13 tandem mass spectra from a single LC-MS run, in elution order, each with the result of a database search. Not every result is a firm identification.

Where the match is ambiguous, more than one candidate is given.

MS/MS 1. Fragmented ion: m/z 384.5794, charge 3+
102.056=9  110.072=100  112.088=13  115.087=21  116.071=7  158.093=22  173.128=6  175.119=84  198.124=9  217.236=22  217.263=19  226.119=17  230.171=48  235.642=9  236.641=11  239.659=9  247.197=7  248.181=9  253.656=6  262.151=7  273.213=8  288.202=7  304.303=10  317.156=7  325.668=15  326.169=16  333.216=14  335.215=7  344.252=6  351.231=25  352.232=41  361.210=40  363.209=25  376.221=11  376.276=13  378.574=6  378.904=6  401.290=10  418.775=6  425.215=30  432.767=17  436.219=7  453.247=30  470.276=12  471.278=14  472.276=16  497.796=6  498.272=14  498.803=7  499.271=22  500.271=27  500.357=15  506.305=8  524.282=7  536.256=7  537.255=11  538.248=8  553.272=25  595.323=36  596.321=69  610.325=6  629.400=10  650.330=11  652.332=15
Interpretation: [TMT6plex]-RHEVLIR
Estimated confidence: 0.85
Elemental formula: C48[13C]4H91N16[15N]O12; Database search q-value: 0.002; Organism: Rattus norvegicus
Peak labels:
175.119	y1
288.202	y2
401.290	y3
500.357	y4
629.400	y5
376.221	b4^2
432.767	b5^2
158.093	y1-NH3
506.305	b2-NH3
253.656	b2-NH3^2
378.574	precursor-H2O^3
378.904	precursor-NH3^3
102.056	imm E
110.072	imm H
112.088	imm R-NH3
230.171	whole tag

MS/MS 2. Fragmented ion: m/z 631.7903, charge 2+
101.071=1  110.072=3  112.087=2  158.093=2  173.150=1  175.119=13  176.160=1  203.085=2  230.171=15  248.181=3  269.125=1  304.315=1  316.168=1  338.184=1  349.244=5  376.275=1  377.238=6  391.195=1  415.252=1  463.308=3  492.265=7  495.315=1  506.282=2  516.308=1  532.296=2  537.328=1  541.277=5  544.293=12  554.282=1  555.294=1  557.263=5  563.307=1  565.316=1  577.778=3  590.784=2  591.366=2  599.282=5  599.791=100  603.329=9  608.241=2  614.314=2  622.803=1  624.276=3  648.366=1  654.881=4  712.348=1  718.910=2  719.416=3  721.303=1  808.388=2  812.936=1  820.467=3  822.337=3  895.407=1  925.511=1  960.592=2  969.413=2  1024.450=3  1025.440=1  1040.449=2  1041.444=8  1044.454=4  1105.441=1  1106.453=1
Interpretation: [TMT6plex]-FTSM[Oxidation]C[Carbamidomethyl]SER
Estimated confidence: 0.90
Elemental formula: C48[13C]4H84N13[15N]O18S2; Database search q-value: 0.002
Peak labels:
175.119	y1
391.195	y3
377.238	b1
565.316	b3
712.348	b4
158.093	y1-NH3
822.337	y7-CH4SO
808.388	b5-CH4SO
349.244	a1
537.328	a3
599.791	precursor-CH4SO^2
112.087	imm R-NH3
230.171	whole tag

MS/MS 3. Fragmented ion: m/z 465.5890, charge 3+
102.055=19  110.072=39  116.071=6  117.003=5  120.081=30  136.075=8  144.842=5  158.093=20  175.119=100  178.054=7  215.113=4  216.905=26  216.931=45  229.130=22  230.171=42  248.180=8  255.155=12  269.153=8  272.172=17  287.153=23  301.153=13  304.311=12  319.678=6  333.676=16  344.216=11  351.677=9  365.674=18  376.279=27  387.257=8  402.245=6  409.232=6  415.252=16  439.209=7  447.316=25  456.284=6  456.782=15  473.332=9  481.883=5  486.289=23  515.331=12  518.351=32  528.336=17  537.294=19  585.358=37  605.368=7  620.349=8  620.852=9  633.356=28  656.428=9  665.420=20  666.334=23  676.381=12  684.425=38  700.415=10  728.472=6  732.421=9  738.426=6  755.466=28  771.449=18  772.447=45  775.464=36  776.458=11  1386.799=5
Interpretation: [TMT6plex]-SM[Oxidation]HEFAAK[TMT6plex]
Estimated confidence: 0.98
Elemental formula: C56[13C]8H101N13[15N]2O17S; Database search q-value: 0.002; Organism: Rattus norvegicus
Peak labels:
376.279	y1
447.316	y2
518.351	y3
665.420	y4
301.153	b3^2
365.674	b4^2
439.209	b5^2
776.458	y5-H2O
102.055	imm E
110.072	imm H
120.081	imm F
230.171	whole tag
Likely also present: [TMT6plex]-AAGGFVEQHPR, charge 3, m/z 466.59; its peaks: y1 175.119, y2 272.172, y3 409.232, b4 486.289, y4 537.294, b5 633.356, y5 666.334

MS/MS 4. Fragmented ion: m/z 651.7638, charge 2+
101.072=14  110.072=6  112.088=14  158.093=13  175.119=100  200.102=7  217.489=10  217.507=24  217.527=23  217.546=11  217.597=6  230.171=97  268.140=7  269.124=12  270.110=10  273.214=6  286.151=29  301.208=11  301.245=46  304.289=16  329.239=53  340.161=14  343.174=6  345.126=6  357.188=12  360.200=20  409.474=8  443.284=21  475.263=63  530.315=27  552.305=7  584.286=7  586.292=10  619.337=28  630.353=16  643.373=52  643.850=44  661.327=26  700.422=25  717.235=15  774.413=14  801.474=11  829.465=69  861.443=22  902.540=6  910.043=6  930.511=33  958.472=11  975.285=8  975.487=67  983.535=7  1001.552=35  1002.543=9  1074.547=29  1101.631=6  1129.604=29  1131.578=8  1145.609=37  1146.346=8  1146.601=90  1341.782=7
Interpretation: unidentified
A peptide near this m/z would explain some peaks: [TMT6plex]-VNSLGETAQR, charge 2, m/z 652.36; its peaks: y1 175.119, b2 443.284, y4 475.263, b3 530.315, y6 661.327, b5 700.422, y7 774.413, b6 829.465, y8 861.443, b7 930.511, y9 975.487, b8 1001.552, b9 1129.604

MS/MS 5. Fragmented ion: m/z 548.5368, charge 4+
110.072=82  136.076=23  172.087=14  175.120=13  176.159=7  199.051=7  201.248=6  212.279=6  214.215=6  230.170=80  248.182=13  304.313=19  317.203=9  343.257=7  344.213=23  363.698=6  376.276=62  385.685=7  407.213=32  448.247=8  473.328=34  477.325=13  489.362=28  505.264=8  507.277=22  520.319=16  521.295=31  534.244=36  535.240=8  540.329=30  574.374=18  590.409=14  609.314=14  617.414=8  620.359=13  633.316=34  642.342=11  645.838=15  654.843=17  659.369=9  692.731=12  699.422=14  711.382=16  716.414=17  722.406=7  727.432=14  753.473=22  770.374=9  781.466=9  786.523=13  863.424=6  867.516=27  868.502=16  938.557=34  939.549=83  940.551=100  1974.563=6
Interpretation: [TMT6plex]-ILQDQHGDTALHVAC[Carbamidomethyl]QR
Estimated confidence: 0.90
Elemental formula: C89[13C]4H152N29[15N]O29S; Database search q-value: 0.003
Peak labels:
175.120	y1
534.244	y4
633.316	y5
770.374	y6
385.685	y6^2
343.257	b1
699.422	b4
654.843	b10^2
711.382	b11^2
645.838	b10-H2O^2
110.072	imm H
230.170	whole tag

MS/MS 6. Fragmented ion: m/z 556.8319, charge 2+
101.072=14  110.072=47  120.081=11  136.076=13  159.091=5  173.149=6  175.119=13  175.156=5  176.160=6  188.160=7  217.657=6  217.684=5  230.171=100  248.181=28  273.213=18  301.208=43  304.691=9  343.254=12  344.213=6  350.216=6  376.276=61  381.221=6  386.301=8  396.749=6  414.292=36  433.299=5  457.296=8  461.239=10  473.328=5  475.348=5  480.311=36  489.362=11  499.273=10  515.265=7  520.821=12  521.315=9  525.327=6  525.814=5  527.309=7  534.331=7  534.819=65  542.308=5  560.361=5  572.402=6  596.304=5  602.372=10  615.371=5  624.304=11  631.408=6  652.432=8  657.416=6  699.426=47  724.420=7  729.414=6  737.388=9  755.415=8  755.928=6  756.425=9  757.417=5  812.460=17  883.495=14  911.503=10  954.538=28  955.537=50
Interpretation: no confident match

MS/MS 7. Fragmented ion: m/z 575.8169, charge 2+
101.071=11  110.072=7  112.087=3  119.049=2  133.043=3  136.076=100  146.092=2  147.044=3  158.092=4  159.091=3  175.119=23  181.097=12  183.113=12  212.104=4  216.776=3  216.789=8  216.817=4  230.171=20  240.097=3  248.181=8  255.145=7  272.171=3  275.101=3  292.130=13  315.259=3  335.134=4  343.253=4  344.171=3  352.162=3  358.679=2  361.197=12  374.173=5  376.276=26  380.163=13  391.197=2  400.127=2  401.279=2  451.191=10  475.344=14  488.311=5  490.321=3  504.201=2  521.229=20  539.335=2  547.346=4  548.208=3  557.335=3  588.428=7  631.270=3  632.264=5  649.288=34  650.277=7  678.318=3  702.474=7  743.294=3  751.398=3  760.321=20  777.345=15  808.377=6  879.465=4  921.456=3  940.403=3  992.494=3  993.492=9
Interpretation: [TMT6plex]-IFC[Carbamidomethyl]TQPR
Estimated confidence: 0.90
Elemental formula: C48[13C]4H84N13[15N]O13S; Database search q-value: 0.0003; Organism: Rattus norvegicus
Peak labels:
175.119	y1
272.171	y2
808.377	y6
343.253	b1
490.321	b2
751.398	b4
879.465	b5
158.092	y1-NH3
255.145	y2-NH3
315.259	a1
101.071	imm Q
112.087	imm R-NH3
133.043	imm C(cam)
230.171	whole tag

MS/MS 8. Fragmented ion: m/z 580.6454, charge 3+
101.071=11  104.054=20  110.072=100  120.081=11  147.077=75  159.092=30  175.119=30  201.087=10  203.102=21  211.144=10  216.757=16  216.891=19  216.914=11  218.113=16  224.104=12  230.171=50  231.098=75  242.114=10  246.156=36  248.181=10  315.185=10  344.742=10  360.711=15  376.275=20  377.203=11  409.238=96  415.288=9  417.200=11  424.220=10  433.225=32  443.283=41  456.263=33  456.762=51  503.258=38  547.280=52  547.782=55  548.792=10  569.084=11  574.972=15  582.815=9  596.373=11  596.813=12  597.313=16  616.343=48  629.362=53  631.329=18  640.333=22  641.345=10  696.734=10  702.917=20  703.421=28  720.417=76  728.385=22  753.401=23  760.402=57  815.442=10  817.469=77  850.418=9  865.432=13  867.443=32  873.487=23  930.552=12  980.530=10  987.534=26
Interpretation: [TMT6plex]-NVWMINHLQEAR
Estimated confidence: 0.99
Elemental formula: C74[13C]4H123N22[15N]O20S; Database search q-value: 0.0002; Organism: Rattus norvegicus
Peak labels:
175.119	y1
246.156	y2
503.258	y4
616.343	y5
753.401	y6
377.203	y6^2
867.443	y7
980.530	y8
443.283	b2
629.362	b3
760.402	b4
873.487	b5
987.534	b6
850.418	y7-NH3
547.280	y9-H2O^2
415.288	a2
574.972	precursor-NH3^3
201.087	internal-EA
101.071	imm Q
104.054	imm M
110.072	imm H
159.092	imm W
230.171	whole tag
547.782	y9-H2O^2 iso1

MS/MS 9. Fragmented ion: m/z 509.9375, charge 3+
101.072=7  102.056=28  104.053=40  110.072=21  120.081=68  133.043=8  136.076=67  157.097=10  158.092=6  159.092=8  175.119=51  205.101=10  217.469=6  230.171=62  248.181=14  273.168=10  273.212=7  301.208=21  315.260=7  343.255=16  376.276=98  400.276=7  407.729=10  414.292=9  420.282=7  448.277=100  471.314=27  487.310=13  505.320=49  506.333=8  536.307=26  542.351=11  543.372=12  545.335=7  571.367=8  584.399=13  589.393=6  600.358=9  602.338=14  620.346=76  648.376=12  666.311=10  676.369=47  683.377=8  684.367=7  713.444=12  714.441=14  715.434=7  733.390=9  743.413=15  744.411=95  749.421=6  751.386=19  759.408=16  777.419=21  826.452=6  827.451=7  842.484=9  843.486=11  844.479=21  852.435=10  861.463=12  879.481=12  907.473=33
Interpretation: [TMT6plex]-AFPMTMDEK[TMT6plex]
Estimated confidence: 0.99
Elemental formula: C62[13C]8H112N12[15N]2O19S2; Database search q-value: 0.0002; Organism: Rattus norvegicus
Peak labels:
376.276	y1
505.320	y2
620.346	y3
751.386	y4
852.435	y5
301.208	b1
448.277	b2
545.335	b3
676.369	b4
777.419	b5
487.310	y2-H2O
602.338	y3-H2O
759.408	b5-H2O
273.212	a1
420.282	a2
648.376	a4
749.421	a5
102.056	imm E
104.053	imm M
120.081	imm F
230.171	whole tag
Likely also present: [TMT6plex]-AVAIEEFC[Carbamidomethyl]K[TMT6plex], charge 3, m/z 508.96; its peaks: b2 400.276, b3 471.314, y2 536.307, b4 584.399, y3 683.377, b5 713.444, b6 842.484

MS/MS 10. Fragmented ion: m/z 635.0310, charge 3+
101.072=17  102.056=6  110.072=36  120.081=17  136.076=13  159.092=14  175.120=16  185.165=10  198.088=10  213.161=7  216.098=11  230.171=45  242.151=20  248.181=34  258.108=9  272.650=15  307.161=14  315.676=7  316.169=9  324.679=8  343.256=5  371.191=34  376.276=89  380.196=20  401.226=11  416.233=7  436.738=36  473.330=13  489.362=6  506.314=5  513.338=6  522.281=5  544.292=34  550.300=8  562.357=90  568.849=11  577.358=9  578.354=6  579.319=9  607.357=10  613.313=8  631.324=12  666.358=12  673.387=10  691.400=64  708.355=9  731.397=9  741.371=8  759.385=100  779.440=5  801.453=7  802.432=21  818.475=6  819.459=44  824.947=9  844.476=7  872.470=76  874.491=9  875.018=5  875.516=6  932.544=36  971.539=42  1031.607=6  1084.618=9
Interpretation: [TMT6plex]-DAQSQLVLQEWK[TMT6plex]
Estimated confidence: 0.99
Elemental formula: C80[13C]8H141N19[15N]2O25; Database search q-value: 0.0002
Peak labels:
376.276	y1
562.357	y2
691.400	y3
819.459	y4
932.544	y5
1031.607	y6
416.233	b2
544.292	b3
631.324	b4
759.385	b5
872.470	b6
971.539	b7
1084.618	b8
673.387	y3-H2O
801.453	y4-H2O
802.432	y4-NH3
401.226	y4-H2O^2
613.313	b4-H2O
741.371	b5-H2O
844.476	a6
185.165	internal-LV-CO
198.088	internal-QS-H2O
213.161	internal-LV
216.098	internal-QS
242.151	internal-QL
258.108	internal-QE
371.191	internal-LQE
101.072	imm Q
102.056	imm E
159.092	imm W
230.171	whole tag

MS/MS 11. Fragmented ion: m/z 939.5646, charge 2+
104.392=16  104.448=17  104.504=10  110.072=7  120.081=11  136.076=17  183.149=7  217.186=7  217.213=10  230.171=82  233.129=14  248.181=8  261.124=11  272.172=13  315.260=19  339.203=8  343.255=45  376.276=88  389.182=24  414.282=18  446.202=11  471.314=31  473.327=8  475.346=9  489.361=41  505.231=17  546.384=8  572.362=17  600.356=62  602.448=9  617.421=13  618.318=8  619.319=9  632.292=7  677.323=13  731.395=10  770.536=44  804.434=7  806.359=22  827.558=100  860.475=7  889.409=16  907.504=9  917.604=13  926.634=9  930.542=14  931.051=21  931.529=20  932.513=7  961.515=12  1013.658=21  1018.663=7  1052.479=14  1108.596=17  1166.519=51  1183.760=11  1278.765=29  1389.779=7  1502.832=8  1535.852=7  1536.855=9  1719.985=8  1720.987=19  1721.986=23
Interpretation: [TMT6plex]-IQEPYTFPAILK[TMT6plex]
Estimated confidence: 0.99
Elemental formula: C85[13C]8H146N16[15N]2O22; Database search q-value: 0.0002
Peak labels:
376.276	y1
489.361	y2
602.448	y3
770.536	y5
917.604	y6
1018.663	y7
1278.765	y9
1535.852	y11
343.255	b1
471.314	b2
600.356	b3
860.475	b5
961.515	b6
1108.596	b7
1389.779	b10
1502.832	b11
315.260	a1
572.362	a3
931.051	precursor-NH3^2
233.129	internal-PY-CO
261.124	internal-PY
120.081	imm F
136.076	imm Y
230.171	whole tag
1536.855	y11 iso1

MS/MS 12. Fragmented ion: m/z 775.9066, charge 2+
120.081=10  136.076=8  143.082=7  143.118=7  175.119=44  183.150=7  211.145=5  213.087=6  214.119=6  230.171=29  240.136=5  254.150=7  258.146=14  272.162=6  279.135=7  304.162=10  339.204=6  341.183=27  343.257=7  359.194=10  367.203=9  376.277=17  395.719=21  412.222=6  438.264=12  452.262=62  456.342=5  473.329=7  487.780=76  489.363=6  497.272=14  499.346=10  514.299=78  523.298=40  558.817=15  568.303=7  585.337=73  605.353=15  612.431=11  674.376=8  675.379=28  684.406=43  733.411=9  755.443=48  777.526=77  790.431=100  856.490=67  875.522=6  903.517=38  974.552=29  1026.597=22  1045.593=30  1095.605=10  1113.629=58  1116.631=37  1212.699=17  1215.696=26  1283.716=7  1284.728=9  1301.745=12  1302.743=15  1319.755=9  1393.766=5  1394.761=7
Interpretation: unidentified

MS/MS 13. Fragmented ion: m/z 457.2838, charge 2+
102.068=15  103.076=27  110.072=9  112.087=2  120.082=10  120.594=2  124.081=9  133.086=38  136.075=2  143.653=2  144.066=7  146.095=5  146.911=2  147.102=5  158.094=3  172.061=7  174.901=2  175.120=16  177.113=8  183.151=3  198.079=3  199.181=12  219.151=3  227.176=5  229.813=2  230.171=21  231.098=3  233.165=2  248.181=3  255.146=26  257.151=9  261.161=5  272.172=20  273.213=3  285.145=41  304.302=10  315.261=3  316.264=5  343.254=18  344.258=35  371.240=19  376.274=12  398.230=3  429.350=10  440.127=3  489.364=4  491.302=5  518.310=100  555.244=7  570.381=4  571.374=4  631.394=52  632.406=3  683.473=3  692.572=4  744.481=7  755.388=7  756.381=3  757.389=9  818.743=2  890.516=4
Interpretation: none found

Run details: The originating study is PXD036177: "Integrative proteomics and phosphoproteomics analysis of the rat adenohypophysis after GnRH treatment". The sample originates from Rattus norvegicus. Sample conditions: material: adenohypophysis; multiplexed conditions: negative control and GnRH (gonadorelin) treated. Digestion protease: trypsin. Note that the data were acquired on Q Exactive HF with HCD fragmentation.